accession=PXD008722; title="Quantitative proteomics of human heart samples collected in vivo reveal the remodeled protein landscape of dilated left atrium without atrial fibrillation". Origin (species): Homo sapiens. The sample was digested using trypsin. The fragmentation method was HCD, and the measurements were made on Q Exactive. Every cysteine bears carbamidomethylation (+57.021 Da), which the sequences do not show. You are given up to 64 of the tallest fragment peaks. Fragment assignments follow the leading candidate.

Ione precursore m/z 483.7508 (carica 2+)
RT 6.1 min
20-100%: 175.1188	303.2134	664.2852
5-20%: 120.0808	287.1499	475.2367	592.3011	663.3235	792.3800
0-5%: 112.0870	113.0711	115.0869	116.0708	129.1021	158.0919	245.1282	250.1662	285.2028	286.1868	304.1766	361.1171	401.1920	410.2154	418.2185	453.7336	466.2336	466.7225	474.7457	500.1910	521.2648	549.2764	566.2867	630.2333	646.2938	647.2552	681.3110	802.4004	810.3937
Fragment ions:
- 175.1188: y1
- 303.2134: y2
- 549.2764: y4
- 663.3235: y5
- 410.2154: y6 2+
- 304.1766: b2
- 418.2185: b3
- 664.2852: b5
- 792.3800: b6
- 158.0919: y1-NH3
- 285.2028: y2-H2O
- 286.1868: y2-NH3
- 646.2938: y5-NH3
- 802.4004: y6-NH3
- 287.1499: b2-NH3
- 401.1920: b3-NH3
- 647.2552: b5-NH3
- 474.7457: prec-H2O 2+
- 475.2367: prec-NH3 2+
- 361.1171: internal-NMD
- 112.0870: imm R-NH3
- 120.0808: imm F
Suggested sequence: FRNMDKR, confident
Elemental formula: C40H67N15O11S
Monoisotopic mass: 965.4865 Da
Precursor error: +0.5 ppm
Explained intensity: 89%
Bonds covered: 5 of 6
Taxon: Homo sapiens
Residues the ladder does not order: M4-D5